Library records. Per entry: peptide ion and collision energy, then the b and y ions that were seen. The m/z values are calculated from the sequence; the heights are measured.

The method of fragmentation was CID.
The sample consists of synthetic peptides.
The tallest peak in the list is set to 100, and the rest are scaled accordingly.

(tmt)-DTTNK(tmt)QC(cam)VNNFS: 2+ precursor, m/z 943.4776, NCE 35
345.197 16 b1
446.245 4 b2
547.292 4 b3
573.830 9 b6^2+
653.845 28 b7^2+
661.335 7 b4
703.379 35 b8^2+
740.303 1 y6
760.401 67 b9^2+
817.422 100 b10^2+
868.362 15 y7
890.956 78 b11^2+
1018.593 13 b5
1146.652 15 b6
1225.620 6 y8
1306.683 5 b7
1339.663 4 y9
1405.751 8 b8
1440.710 4 y10
1519.794 2 b9
1541.758 12 y11

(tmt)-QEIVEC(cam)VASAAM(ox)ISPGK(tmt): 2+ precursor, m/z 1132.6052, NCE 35
358.229 8 b1
376.276 18 y1
433.297 5 y2
487.271 29 b2
530.350 100 y3
600.355 36 b3
617.382 86 y4
699.424 37 b4
718.876 10 y12^2+
730.466 22 y5
828.466 44 b5
832.931 2 y14^2+
877.501 14 y6
889.473 1 y15^2+
948.539 36 y7
988.497 32 b6
1019.576 19 y8
1087.566 63 b7
1106.608 36 y9
1158.603 63 b8
1177.645 34 y10
1245.635 29 b9
1276.713 10 y11
1316.672 14 b10
1387.709 51 b11
1436.744 35 y12
1534.744 21 b12
1565.786 18 y13
1647.828 36 b13
1664.855 12 y14
1734.860 29 b14
1777.939 7 y15
1888.935 5 b16
1906.982 5 y16

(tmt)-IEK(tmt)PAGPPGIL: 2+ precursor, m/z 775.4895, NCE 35
343.254 4 b1
399.260 3 y4
472.297 9 b2
496.313 18 y5
499.326 11 b5^2+
527.837 13 b6^2+
553.334 7 y6
576.363 11 b7^2+
604.366 12 y10^2+
624.372 5 y7
624.889 4 b8^2+
653.400 94 b9^2+
709.942 100 b10^2+
721.424 12 y8
829.555 24 b3
926.608 1 b4
997.645 14 b5
1054.666 24 b6
1078.682 7 y9
1151.719 1 b7
1207.725 3 y10

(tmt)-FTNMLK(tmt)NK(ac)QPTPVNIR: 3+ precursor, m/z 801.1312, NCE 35
288.203 3 y2
299.687 1 y5^2+
350.211 1 y6^2+
377.239 17 b1
402.246 6 y3
478.286 10 b2
501.314 3 y4
592.329 23 b3
597.359 52 b6^2+
598.367 53 y5
604.841 9 y10^2+
654.381 34 b7^2+
699.415 10 y6
723.370 30 b4
739.434 100 b8^2+
783.470 19 y11^2+
803.463 44 b9^2+
836.454 24 b5
840.012 15 y12^2+
851.989 6 b10^2+
902.513 75 b11^2+
905.532 20 y13^2+
924.526 39 y8
951.040 4 b12^2+
962.554 32 y14^2+
1000.574 25 b13^2+
1013.077 74 y15^2+
1057.595 36 b14^2+
1094.632 23 y9
1114.137 51 b15^2+
1193.712 6 b6
1208.675 27 y10
1307.755 6 b7
1477.860 4 b8
1565.932 2 y11
1605.919 7 b9

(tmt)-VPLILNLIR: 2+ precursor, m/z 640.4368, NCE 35
329.239 32 b1
539.375 3 b3
628.414 2 y5
652.460 5 b4
741.498 2 y6
765.544 3 b5
879.586 3 b6
951.635 100 y8
992.671 4 b7
1105.755 6 b8

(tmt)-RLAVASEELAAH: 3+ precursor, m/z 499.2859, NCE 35
156.077 13 y1
227.114 3 y2
298.151 1 y3
370.753 2 b5^2+
411.235 3 y4
414.198 2 y8^2+
463.733 2 y9^2+
478.790 21 b7^2+
540.278 1 y5
543.311 26 b8^2+
599.853 35 b9^2+
635.372 87 b10^2+
669.461 3 b4
670.890 100 b11^2+
1085.615 1 b8

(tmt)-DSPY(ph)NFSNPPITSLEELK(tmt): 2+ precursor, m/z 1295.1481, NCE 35
376.276 3 y1
432.229 5 b2
489.360 4 y2
618.402 5 y3
747.445 5 y4
772.312 2 b4
860.529 4 y5
886.355 5 b5
947.561 8 y6
1031.011 3 y15^2+
1033.423 11 b6
1048.609 16 y7
1079.537 1 y16^2+
1120.455 2 b7
1123.053 2 y17^2+
1161.693 3 y8
1234.498 57 b8
1258.746 11 y9
1331.551 3 b9
1355.798 100 y10
1469.841 11 y11
1541.688 6 b11
1556.873 10 y12
1703.942 5 y13
1817.985 2 y14
1971.894 2 b15

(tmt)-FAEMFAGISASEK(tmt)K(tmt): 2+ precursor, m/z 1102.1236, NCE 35
376.276 16 y1
377.239 10 b1
448.276 14 b2
577.318 44 b3
610.884 2 y7^2+
639.395 6 y8^2+
674.914 6 y9^2+
708.359 42 b4
733.534 42 y2
748.448 9 y10^2+
813.968 16 y11^2+
855.427 64 b5
862.576 12 y3
878.489 9 y12^2+
914.008 17 y13^2+
914.489 23 b13^2+
926.464 68 b6
949.608 33 y4
983.486 100 b7
1020.645 25 y5
1107.677 42 y6
1183.602 14 b9
1220.761 19 y7
1254.639 7 b10
1277.783 70 y8
1341.671 7 b11
1348.820 50 y9
1470.714 19 b12
1495.888 39 y10
1626.929 25 y11
1755.972 8 y12
1827.009 15 y13
1827.972 12 b13